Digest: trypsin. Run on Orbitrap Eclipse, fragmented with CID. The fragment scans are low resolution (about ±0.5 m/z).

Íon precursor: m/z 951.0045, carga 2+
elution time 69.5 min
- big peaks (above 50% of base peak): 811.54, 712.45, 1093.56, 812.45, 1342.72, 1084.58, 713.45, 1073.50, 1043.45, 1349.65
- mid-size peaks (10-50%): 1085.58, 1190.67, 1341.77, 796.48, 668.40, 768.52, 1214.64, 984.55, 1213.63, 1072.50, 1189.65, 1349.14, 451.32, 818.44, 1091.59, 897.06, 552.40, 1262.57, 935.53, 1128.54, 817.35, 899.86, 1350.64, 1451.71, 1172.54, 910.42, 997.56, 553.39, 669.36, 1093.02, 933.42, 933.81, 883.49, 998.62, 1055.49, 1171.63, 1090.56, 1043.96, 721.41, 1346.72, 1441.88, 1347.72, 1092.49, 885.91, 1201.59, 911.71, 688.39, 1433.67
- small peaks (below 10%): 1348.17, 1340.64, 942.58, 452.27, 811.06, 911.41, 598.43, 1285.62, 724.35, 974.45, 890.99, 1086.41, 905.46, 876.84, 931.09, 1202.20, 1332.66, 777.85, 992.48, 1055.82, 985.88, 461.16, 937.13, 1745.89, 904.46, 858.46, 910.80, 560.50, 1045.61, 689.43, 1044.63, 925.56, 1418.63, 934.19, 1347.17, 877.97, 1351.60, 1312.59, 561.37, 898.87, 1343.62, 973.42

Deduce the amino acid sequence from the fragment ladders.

The precursor sits at m/z 951.0045 with charge 2+, so the neutral mass is 1899.994 Da.

y series, read from the C-terminus, starting from water plus a proton (19.018):
y1 451.32: +432.30 = K(+304.21)
y2 552.40: +101.08 = T
y3 712.45: +160.05 = C(+57.02)
y4 811.54: +99.09 = V
y5 910.42: +98.88 = V
y6 997.56: +87.14 = S
y7 1084.58: +87.02 = S
y8 1213.63: +129.05 = E
y? 1341.77: +128.14 = maybe Q, or A + G; order not shown
Last y ion to whole peptide (MH+): 559.23 = unidentified residues

For the b series, read from the N-terminus and start from a proton (1.007):
b? 461.16: +460.15 = unidentified residues
b? 560.50: +99.34 = V
b? 688.39: +127.89 = maybe Q, or A + G; order not shown
b? 817.35: +128.96 = E
b? 904.46: +87.11 = S
b? 1090.56: +186.10 = maybe W, or A + D, or E + G, or S + V; order not shown
b? 1189.65: +99.09 = V
b? 1349.65: +160.00 = C(+57.02)
From the last b ion to the whole peptide (MH+, less water): 533.34 = maybe K(+304.21) + T; order not shown

Reading, N- to C-terminus: {460.15}V{127.89}ESSVVC[Carbamidomethyl]TK[TMTpro] (unresolved stretches are given as masses).

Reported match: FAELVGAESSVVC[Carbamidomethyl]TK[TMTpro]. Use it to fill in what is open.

Gap 460.15 -> FAEL (460.232)
Gap 127.89 -> GA (128.059)
Whole peptide: calculated 1899.994 Da, measured 1899.994.

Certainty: 0.99
Fragment matches: y1 at 451.32, y1 iso1 at 452.27, b4 at 461.16, y2 at 552.40, b5 at 560.50, b7 at 688.39, y3 at 712.45, y4 at 811.54, b8 at 817.35, b9 at 904.46, y5 at 910.42, b10-H2O at 973.42, y6 at 997.56, b11-H2O at 1072.50, y7 at 1084.58, b11 at 1090.56, b12-H2O at 1171.63, b12 at 1189.65, y8 at 1213.63, y10 at 1341.77, b13 at 1349.65, b13 iso1 at 1350.64